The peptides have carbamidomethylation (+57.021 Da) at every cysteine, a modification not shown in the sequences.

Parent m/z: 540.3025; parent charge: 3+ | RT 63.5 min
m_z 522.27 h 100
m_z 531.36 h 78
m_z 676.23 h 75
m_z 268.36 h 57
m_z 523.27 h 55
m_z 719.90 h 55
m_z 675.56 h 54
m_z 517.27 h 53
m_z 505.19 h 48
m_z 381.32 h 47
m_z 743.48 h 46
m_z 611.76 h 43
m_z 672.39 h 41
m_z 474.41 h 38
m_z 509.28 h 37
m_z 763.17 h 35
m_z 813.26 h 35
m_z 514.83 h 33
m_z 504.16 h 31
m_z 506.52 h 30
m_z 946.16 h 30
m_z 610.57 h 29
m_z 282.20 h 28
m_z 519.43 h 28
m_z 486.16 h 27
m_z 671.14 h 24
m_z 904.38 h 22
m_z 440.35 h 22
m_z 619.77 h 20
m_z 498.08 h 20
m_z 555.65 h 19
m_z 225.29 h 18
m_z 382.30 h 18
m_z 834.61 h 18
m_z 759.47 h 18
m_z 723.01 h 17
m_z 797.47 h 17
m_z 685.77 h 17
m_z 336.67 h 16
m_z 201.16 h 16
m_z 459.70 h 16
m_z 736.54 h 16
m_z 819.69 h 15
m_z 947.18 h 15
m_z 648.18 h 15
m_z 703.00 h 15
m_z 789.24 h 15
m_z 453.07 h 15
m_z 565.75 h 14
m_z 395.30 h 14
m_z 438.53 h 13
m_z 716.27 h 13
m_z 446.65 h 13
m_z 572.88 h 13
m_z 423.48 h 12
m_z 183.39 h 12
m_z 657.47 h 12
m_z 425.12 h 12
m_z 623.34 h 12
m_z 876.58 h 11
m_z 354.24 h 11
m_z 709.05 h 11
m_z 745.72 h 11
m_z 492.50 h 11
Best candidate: K[Label:13C(6)]LEAAEDIAYQLSR[Label:13C(6)]
Assignment confidence: very high, 99%
Next best: none
Modified residues: a heavy SILAC label on K1 and a heavy SILAC label on R14
Chemical formula: C58[13C]12H115N19O24
Theoretical neutral mass: 1617.8765 Da
Explained intensity: 26%
Bonds covered: 7 of 13
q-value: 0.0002
Observed mass: 1617.886 Da
Residues whose order the peaks leave open: K1-A5, E6-I8
Explained peaks: 268.36 is y2 +SR[Label:13C(6)]; 381.32 is y3 +L; 509.28 is y4 +Q; 672.39 is y5 +Y; 743.48 is y6 +A; 519.43 is b5; 876.58 is b8 +EDI; 474.41 is b9^2+ +A; 619.77 is b11^2+ +YQ; 676.23 is b12^2+ +L; 719.90 is b13^2+ +S

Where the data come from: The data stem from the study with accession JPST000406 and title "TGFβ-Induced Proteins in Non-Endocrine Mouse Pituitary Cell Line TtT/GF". This one is from Mus musculus. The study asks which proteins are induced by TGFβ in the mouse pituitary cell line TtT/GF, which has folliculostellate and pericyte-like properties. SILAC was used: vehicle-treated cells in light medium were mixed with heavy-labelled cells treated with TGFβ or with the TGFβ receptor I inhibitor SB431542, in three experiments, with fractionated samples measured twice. Sample details: strain: TtT/GF; material: cultured cells; silac mix: vehicle (light) and SB431542 TGFβ receptor I inhibitor (heavy); fraction: fraction 4. Peptides were produced with trypsin as the protease. The instrument was LTQ Orbitrap. The fragment scans are low resolution (about ±0.5 m/z).